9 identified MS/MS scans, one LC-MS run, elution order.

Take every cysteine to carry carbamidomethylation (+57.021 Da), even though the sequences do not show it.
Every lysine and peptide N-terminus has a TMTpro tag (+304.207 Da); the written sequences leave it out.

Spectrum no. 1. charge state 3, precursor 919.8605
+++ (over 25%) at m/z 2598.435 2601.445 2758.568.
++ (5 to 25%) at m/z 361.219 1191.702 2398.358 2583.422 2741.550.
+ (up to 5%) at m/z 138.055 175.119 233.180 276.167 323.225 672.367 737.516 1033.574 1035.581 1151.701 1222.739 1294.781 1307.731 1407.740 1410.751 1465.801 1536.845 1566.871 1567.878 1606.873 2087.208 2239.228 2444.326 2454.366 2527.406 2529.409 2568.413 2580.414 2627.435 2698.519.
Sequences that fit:
1) KQQSAAASADSKPVDVSR	very likely
Theoretical neutral mass: 2756.5602 Da | Error: -0.2 ppm | Backbone bonds with an ion: 7 of 17 | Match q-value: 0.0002
Peak annotations: 175.12 -> y1, 361.22 -> y3, 672.37 -> y6, 737.52 -> b1, 1151.70 -> b5, 1191.70 -> y8, 1222.74 -> b6, 1566.87 -> b10, 1606.87 -> y13

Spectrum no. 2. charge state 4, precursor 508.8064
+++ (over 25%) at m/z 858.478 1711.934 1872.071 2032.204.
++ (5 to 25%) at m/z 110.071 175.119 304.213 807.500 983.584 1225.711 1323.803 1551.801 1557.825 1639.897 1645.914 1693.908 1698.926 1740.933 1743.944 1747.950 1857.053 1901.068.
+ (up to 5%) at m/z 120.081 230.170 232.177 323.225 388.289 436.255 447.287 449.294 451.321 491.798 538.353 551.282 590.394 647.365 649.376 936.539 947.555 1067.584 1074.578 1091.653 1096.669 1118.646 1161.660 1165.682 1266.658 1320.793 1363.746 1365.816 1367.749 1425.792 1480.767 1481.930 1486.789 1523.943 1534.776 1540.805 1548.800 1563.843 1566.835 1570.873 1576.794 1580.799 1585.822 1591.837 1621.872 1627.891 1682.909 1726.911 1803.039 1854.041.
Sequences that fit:
1) MDKLEAEKR	very likely
Theoretical neutral mass: 2031.1968 Da | Error: -0.2 ppm | Backbone bonds with an ion: 7 of 8 | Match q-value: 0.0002
Peak annotations: 175.12 -> y1, 304.21 -> y2²⁺, 436.26 -> b1, 551.28 -> b2, 590.39 -> y2-NH3, 807.50 -> y4, 936.54 -> y5, 983.58 -> b3, 1096.67 -> b4, 1225.71 -> b5, 1425.79 -> b7, 1481.93 -> y7, 2032.20 -> prec

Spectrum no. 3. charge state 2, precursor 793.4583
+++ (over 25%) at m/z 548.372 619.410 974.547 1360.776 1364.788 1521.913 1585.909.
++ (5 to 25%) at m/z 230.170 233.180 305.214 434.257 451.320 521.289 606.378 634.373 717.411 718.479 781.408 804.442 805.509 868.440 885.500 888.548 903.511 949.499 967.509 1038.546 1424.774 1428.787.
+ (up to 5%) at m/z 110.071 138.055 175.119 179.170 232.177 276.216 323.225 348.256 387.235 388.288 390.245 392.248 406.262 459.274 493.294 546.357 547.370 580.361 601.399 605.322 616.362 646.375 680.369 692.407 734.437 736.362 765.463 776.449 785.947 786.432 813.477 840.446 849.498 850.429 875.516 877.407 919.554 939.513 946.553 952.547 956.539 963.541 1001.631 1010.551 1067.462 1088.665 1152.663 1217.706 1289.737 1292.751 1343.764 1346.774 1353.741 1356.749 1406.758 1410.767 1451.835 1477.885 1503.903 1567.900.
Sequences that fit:
1) ESLM(+15.99)SVAPK	near certain
Theoretical neutral mass: 1584.9042 Da | Error: -1.4 ppm | Backbone bonds with an ion: 8 of 8 | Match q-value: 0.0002
Peak annotations: 305.21 -> tag ion, 406.26 -> a1, 434.26 -> b1, 451.32 -> y1, 493.29 -> a2, 521.29 -> b2, 548.37 -> y2, 601.40 -> y3-H2O, 606.38 -> a3, 616.36 -> b3-H2O, 619.41 -> y3, 634.37 -> b3, 717.41 -> b4-CH4SO, 718.48 -> y4, 781.41 -> b4, 804.44 -> b5-CH4SO, 805.51 -> y5, 840.45 -> a5, 850.43 -> b5-H2O, 868.44 -> b5, 888.55 -> y6-CH4SO, 903.51 -> b6-CH4SO, 939.51 -> a6, 949.50 -> b6-H2O, 952.55 -> y6, 967.51 -> b6, 974.55 -> b7-CH4SO, 1001.63 -> y7-CH4SO, 1010.55 -> a7, 1038.55 -> b7, 1088.67 -> y8-CH4SO, 1152.66 -> y8, 1585.91 -> prec

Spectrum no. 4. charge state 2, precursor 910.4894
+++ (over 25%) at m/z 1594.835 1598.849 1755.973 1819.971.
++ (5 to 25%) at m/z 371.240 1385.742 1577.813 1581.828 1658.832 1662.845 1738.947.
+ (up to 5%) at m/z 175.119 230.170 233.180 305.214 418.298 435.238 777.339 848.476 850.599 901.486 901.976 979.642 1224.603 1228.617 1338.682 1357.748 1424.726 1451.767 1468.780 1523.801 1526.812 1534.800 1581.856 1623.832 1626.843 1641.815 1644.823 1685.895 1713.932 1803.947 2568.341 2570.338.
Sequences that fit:
1) LKECMDM(+15.99)LR	very likely
Theoretical neutral mass: 1818.9651 Da | Error: -0.5 ppm | Backbone bonds with an ion: 5 of 8 | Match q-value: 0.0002
Peak annotations: 175.12 -> y1, 305.21 -> tag ion, 371.24 -> y3-CH4SO, 418.30 -> b1, 435.24 -> y3, 777.34 -> y6-CH4SO, 850.60 -> b2, 901.49 -> prec-H2O²⁺, 901.98 -> prec-NH3²⁺, 979.64 -> b3, 1338.68 -> y8-CH4SO, 1357.75 -> a6, 1385.74 -> b6, 1468.78 -> b7-CH4SO, 1581.86 -> b8-CH4SO, 1819.97 -> prec

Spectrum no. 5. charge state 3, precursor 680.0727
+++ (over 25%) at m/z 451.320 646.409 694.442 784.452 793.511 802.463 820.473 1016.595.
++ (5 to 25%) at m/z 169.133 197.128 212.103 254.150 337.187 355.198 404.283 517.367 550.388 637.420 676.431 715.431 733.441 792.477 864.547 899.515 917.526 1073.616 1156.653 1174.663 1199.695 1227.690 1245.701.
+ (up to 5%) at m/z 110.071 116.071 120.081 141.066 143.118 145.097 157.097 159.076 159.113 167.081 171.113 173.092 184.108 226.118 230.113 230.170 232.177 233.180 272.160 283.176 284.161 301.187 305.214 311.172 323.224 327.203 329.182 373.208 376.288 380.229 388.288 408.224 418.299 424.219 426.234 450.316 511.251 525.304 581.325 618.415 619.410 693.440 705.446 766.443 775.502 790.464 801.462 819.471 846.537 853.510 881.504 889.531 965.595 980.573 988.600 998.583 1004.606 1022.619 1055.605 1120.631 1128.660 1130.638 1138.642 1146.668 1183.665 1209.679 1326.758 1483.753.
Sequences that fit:
1) VLESSPVGTAVGSVK	near certain
Theoretical neutral mass: 2037.1967 Da | Error: -0.2 ppm | Backbone bonds with an ion: 14 of 14 | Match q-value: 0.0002
Peak annotations: 141.07 -> int. GT-H2O, 143.12 -> int. AV-CO, 145.10 -> int. TA-CO, 157.10 -> int. VG, 159.08 -> int. GT, 169.13 -> int. PV-CO, 171.11 -> int. AV, 173.09 -> int. TA, 197.13 -> int. PV, 212.10 -> int. GTA-H2O, 230.11 -> int. GTA, 254.15 -> int. PVG, 272.16 -> int. TAV, 284.16 -> int. SPV, 305.21 -> tag ion, 329.18 -> int. VGTA, 355.20 -> int. PVGT, 376.29 -> a1, 404.28 -> b1, 426.23 -> int. PVGTA, 451.32 -> y1, 517.37 -> b2, 525.30 -> int. PVGTAV, 550.39 -> y2, 618.42 -> a3, 619.41 -> y3-H2O, 637.42 -> y3, 646.41 -> b3, 676.43 -> y4-H2O, 694.44 -> y4, 705.45 -> a4, 715.43 -> b4-H2O, 733.44 -> b4, 775.50 -> y5-H2O, 792.48 -> a5, 793.51 -> y5, 802.46 -> b5-H2O, 820.47 -> b5, 846.54 -> y6-H2O, 864.55 -> y6, 889.53 -> a6, 899.52 -> b6-H2O, 917.53 -> b6, 965.60 -> y7, 988.60 -> a7, 998.58 -> b7-H2O, 1004.61 -> y8-H2O, 1016.60 -> b7, 1022.62 -> y8, 1055.61 -> b8-H2O, 1073.62 -> b8, 1146.67 -> a9, 1156.65 -> b9-H2O, 1174.66 -> b9, 1227.69 -> b10-H2O, 1245.70 -> b10, 1326.76 -> b11-H2O

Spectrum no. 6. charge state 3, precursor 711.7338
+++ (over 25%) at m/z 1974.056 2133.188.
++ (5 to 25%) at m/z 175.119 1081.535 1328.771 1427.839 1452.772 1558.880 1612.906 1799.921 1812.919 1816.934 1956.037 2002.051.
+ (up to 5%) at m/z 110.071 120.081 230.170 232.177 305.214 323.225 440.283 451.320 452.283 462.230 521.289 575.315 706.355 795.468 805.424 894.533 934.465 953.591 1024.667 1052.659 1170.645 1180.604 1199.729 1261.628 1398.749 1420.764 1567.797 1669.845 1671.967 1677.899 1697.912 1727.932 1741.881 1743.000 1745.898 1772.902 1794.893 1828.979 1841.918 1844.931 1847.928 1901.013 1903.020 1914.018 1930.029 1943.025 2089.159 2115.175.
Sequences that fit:
1) TDKVFEVMLATDR	near certain
Theoretical neutral mass: 2132.1797 Da | Error: -0.0 ppm | Backbone bonds with an ion: 11 of 12 | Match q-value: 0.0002
Peak annotations: 120.08 -> imm. F, 175.12 -> y1, 305.21 -> tag ion, 462.23 -> y4, 521.29 -> b2, 575.32 -> y5, 706.36 -> y6, 805.42 -> y7, 934.47 -> y8, 953.59 -> b3, 1024.67 -> a4, 1052.66 -> b4, 1081.54 -> y9, 1180.60 -> y10, 1199.73 -> b5, 1328.77 -> b6, 1427.84 -> b7, 1558.88 -> b8, 1612.91 -> y11, 1671.97 -> b9, 1727.93 -> y12, 1743.00 -> b10, 2133.19 -> prec

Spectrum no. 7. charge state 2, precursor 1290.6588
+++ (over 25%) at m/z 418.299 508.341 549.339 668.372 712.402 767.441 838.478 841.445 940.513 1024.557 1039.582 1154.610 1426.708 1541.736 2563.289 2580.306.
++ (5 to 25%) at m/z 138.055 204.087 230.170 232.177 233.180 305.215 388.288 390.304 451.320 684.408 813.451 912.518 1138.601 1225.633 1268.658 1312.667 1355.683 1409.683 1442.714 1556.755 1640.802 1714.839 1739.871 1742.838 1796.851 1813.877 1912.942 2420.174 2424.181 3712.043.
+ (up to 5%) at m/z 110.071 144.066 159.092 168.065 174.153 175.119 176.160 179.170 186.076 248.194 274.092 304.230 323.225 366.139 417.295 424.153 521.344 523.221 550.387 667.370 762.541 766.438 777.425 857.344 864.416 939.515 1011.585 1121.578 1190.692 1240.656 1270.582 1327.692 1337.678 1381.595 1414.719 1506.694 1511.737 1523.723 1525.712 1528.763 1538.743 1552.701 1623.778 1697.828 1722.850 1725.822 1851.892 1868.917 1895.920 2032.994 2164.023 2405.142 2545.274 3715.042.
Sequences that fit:
1) LMYEVVDNSSNWAVCGK	near certain
Theoretical neutral mass: 2579.3009 Da | Error: +0.8 ppm | Backbone bonds with an ion: 16 of 16 | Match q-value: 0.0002
Peak annotations: 159.09 -> imm. W, 305.22 -> tag ion, 390.30 -> a1, 418.30 -> b1, 424.15 -> int. MYE, 451.32 -> y1, 508.34 -> y2, 521.34 -> a2, 523.22 -> int. MYEV, 549.34 -> b2, 668.37 -> y3, 684.41 -> a3, 712.40 -> b3, 767.44 -> y4, 813.45 -> a4, 838.48 -> y5, 841.45 -> b4, 912.52 -> a5, 940.51 -> b5, 1011.59 -> a6, 1024.56 -> y6, 1039.58 -> b6, 1121.58 -> y7-NH3, 1138.60 -> y7, 1154.61 -> b7, 1225.63 -> y8, 1240.66 -> a8, 1268.66 -> b8, 1312.67 -> y9, 1327.69 -> a9, 1337.68 -> b9-H2O, 1355.68 -> b9, 1409.68 -> y10-NH3, 1414.72 -> a10, 1426.71 -> y10, 1442.71 -> b10, 1523.72 -> y11-H2O, 1528.76 -> a11, 1538.74 -> b11-H2O, 1541.74 -> y11, 1556.76 -> b11, 1623.78 -> y12-NH3, 1640.80 -> y12, 1714.84 -> a12, 1722.85 -> y13-NH3, 1725.82 -> b12-NH3, 1739.87 -> y13, 1742.84 -> b12, 1796.85 -> b13-NH3, 1813.88 -> b13, 1851.89 -> y14-NH3, 1868.92 -> y14, 1895.92 -> b14-NH3, 1912.94 -> b14, 2580.31 -> prec

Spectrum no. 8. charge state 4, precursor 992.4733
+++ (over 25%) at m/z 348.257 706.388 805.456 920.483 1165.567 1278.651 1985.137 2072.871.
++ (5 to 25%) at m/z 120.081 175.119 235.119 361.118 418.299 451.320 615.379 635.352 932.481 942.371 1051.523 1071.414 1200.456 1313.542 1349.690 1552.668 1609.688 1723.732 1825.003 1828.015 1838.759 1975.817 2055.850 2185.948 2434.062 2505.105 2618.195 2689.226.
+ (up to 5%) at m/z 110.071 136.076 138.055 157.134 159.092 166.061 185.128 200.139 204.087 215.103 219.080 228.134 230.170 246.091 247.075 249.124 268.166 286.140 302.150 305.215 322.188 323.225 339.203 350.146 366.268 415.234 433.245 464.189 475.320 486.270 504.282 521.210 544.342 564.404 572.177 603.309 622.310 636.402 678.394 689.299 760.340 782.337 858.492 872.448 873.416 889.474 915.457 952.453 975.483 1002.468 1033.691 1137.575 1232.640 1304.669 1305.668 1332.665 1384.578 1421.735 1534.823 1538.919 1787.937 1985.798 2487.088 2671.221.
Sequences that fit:
1) LGCAVDMNIALATFIPHDNGPAAIEECCNWFR	near certain
Theoretical neutral mass: 3965.8646 Da | Error: -0.1 ppm | Backbone bonds with an ion: 28 of 31 | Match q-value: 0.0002
Peak annotations: 110.07 -> imm. H, 120.08 -> imm. F, 157.13 -> int. IA-CO, 159.09 -> imm. W, 175.12 -> y1, 185.13 -> int. IA, 200.14 -> int. NI-CO, 215.10 -> int. VD, 219.08 -> int. DM-CO, 228.13 -> int. NI, 235.12 -> int. PH, 246.09 -> int. MN, 247.08 -> int. DM, 249.12 -> int. TF, 286.14 -> int. AVD, 305.22 -> tag ion, 322.19 -> y2, 350.15 -> int. PHD, 361.12 -> int. DMN, 418.30 -> b1, 433.25 -> int. LATF, 464.19 -> int. PHDN, 475.32 -> b2, 521.21 -> int. PHDNG, 622.31 -> y4, 635.35 -> b3, 678.39 -> a4, 706.39 -> b4, 782.34 -> y5, 805.46 -> b5, 920.48 -> b6, 942.37 -> y6, 1051.52 -> b7, 1071.41 -> y7, 1137.58 -> a8, 1165.57 -> b8, 1200.46 -> y8, 1278.65 -> b9, 1313.54 -> y9, 1332.67 -> b10-NH3, 1349.69 -> b10, 1384.58 -> y10, 1552.67 -> y12, 1609.69 -> y13, 1723.73 -> y14, 1838.76 -> y15, 1975.82 -> y16, 2055.85 -> y17-NH3, 2072.87 -> y17, 2185.95 -> y18, 2434.06 -> y20, 2487.09 -> y21-H2O, 2505.11 -> y21, 2618.20 -> y22, 2671.22 -> y23-H2O, 2689.23 -> y23

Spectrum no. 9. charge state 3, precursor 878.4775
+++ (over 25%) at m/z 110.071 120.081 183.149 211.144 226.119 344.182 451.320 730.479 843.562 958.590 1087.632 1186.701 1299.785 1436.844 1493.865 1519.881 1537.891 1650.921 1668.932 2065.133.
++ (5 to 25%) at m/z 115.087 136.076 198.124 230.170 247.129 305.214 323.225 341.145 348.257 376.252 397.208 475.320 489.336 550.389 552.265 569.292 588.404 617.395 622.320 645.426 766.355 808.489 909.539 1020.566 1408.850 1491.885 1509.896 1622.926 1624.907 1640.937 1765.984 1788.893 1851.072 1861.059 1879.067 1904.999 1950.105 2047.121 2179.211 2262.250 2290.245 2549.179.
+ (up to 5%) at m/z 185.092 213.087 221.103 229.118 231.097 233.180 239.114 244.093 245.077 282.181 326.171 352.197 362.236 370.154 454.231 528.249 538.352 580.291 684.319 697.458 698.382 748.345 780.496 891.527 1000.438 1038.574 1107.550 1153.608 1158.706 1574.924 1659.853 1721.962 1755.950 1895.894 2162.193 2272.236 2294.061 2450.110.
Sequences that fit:
1) ALQLLDEVLHTMPIADPQPLD	near certain
Theoretical neutral mass: 2632.4107 Da | Error: -0.0 ppm | Backbone bonds with an ion: 19 of 20 | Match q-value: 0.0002
Peak annotations: 110.07 -> imm. H, 183.15 -> int. PI-CO, 185.09 -> int. DP-CO, 198.12 -> int. PQ-CO, 211.14 -> int. PI, 213.09 -> int. DP, 221.10 -> int. HT-H2O, 226.12 -> int. PQ, 229.12 -> y2-H2O, 239.11 -> int. HT, 245.08 -> int. DE, 247.13 -> y2, 282.18 -> int. PIA, 305.21 -> tag ion, 326.17 -> y3-H2O, 341.15 -> int. DPQ, 344.18 -> y3, 348.26 -> a1, 352.20 -> int. LHT, 370.15 -> int. HTM, 376.25 -> b1, 397.21 -> int. PIAD, 454.23 -> y4-H2O, 489.34 -> b2, 552.27 -> y5-NH3, 569.29 -> y5, 617.40 -> b3, 622.32 -> int. PIADPQ, 684.32 -> y6, 730.48 -> b4, 843.56 -> b5, 958.59 -> b6, 1087.63 -> b7, 1158.71 -> a8, 1186.70 -> b8, 1299.79 -> b9, 1408.85 -> a10, 1436.84 -> b10, 1509.90 -> a11, 1519.88 -> b11-H2O, 1537.89 -> b11, 1640.94 -> a12, 1650.92 -> b12-H2O, 1668.93 -> b12, 1765.98 -> b13, 1851.07 -> a14, 1861.06 -> b14-H2O, 1879.07 -> b14, 1950.11 -> b15, 2047.12 -> b16-H2O, 2065.13 -> b16, 2162.19 -> b17, 2262.25 -> a18, 2272.24 -> b18-H2O, 2290.25 -> b18

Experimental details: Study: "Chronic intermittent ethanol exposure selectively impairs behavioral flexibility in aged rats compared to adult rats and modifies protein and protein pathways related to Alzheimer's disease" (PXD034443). Organism: Rattus norvegicus. Sample conditions: material: hippocampus; time: aged (70 weeks old at start); tmt mix: ethanol gavage and water gavage rats; fraction: 8. Digested with trypsin. For these measurements the instrument was Q Exactive HF.